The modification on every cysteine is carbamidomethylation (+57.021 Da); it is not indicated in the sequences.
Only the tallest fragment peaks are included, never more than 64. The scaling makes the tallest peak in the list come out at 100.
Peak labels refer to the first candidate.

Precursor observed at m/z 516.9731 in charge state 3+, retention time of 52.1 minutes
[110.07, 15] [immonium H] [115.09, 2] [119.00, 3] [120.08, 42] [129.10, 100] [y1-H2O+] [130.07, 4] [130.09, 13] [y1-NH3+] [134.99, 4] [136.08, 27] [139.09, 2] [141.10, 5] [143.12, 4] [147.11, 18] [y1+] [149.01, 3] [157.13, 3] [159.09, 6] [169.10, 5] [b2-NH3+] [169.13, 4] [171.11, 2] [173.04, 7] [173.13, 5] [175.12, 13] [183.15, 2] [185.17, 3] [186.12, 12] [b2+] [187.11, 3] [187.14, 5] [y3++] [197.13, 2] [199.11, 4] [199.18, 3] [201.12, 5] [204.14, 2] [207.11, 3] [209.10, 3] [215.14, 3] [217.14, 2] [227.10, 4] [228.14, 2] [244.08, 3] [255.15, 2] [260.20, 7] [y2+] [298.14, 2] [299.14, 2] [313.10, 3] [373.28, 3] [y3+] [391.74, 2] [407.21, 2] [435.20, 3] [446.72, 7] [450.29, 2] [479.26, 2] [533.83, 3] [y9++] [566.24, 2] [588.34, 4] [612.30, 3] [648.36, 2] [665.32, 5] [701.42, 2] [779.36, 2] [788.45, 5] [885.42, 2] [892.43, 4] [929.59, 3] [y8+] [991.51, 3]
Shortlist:
* GKPEAHMVNLVLLK | 90%
Elemental formula: C70H121N19O18S; Monoisotopic mass: 1547.8858 Da; Share of listed intensity explained: 43%; Bonds covered: 6 of 13; From protein: Ribonuclease R (vacB, Q1Q6K5); Position in protein: 517-530; Observed mass: 1547.897 Da; Order not fixed by the main ion series: G1-K2, P3-A5, M7-V11

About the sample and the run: Species listed for the study: Candidatus Kuenenia stuttgartensis and Candidatus Brocadia sapporoensis. Sample details: material: enrichment culture biomass. Digestion was done with trypsin. Setup: Q Exactive, HCD.